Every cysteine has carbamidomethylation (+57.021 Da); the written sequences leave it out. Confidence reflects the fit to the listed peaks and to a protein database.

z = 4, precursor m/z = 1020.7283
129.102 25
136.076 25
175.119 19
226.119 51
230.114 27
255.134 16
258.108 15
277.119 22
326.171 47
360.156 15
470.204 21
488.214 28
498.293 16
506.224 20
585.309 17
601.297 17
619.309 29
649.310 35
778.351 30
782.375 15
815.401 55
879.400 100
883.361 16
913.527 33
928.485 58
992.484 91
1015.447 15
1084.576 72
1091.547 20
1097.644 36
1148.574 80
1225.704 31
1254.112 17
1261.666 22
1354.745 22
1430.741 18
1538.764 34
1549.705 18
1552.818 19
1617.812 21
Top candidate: no peptide assigned

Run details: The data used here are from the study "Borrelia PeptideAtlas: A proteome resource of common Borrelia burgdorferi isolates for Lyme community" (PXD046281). Source species: Borreliella burgdorferi. Recorded for this sample: run type: fraction series; strain: B31-5A4; extract: total proteome, high pH reversed-phase fractionation; fraction: fraction 8.